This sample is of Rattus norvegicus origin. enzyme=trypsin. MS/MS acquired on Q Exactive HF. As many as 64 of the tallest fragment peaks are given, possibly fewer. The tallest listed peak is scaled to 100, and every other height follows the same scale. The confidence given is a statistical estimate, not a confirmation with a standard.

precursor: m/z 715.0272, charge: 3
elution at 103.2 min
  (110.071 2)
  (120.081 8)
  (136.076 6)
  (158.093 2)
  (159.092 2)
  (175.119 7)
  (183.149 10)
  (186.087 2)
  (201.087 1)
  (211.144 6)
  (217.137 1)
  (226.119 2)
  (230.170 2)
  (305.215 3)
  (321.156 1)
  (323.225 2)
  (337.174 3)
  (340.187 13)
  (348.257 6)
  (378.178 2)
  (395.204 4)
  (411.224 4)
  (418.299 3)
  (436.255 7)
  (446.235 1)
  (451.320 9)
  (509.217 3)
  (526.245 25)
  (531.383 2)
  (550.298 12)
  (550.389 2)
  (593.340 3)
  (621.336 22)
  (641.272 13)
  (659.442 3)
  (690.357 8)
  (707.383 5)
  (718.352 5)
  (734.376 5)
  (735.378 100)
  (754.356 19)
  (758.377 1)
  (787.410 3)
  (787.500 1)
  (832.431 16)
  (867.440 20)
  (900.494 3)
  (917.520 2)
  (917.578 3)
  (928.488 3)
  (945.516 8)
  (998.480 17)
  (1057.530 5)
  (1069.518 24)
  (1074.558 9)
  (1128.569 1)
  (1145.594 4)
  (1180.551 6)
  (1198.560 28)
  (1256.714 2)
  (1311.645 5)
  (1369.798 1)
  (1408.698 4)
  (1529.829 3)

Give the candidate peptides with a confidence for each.
[TMTpro]-MNANPLEAMLLDMGYR
P(correct): 99%

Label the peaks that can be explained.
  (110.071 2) ?
  (120.081 8) ?
  (136.076 6) imm Y
  (158.093 2) y1-NH3
  (159.092 2) ?
  (175.119 7) y1
  (183.149 10) int. PL-CO
  (186.087 2) int. NA
  (201.087 1) int. EA
  (211.144 6) int. PL
  (217.137 1) ?
  (226.119 2) ?
  (230.170 2) ?
  (305.215 3) whole tag
  (321.156 1) y2-NH3
  (323.225 2) ?
  (337.174 3) ?
  (340.187 13) int. PLE
  (348.257 6) ?
  (378.178 2) y3-NH3
  (395.204 4) y3
  (411.224 4) int. PLEA
  (418.299 3) ?
  (436.255 7) b1
  (446.235 1) ?
  (451.320 9) ?
  (509.217 3) y4-NH3
  (526.245 25) y4
  (531.383 2) ?
  (550.298 12) b2
  (550.389 2) ?
  (593.340 3) a3
  (621.336 22) b3
  (641.272 13) y5
  (659.442 3) ?
  (690.357 8) ?
  (707.383 5) a4
  (718.352 5) b4-NH3
  (734.376 5) ?
  (735.378 100) b4
  (754.356 19) y6
  (758.377 1) ?
  (787.410 3) ?
  (787.500 1) ?
  (832.431 16) b5
  (867.440 20) y7
  (900.494 3) ?
  (917.520 2) a6
  (917.578 3) ?
  (928.488 3) b6-NH3
  (945.516 8) b6
  (998.480 17) y8
  (1057.530 5) b7-NH3
  (1069.518 24) y9
  (1074.558 9) b7
  (1128.569 1) b8-NH3
  (1145.594 4) b8
  (1180.551 6) y10-H2O
  (1198.560 28) y10
  (1256.714 2) ?
  (1311.645 5) y11
  (1369.798 1) ?
  (1408.698 4) y12
  (1529.829 3) ?

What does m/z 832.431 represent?
The peak at m/z 832.431 is assigned to b5, which represents the first 5 residues (MNANP), charge 1+.

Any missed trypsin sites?
Missed sites: 0.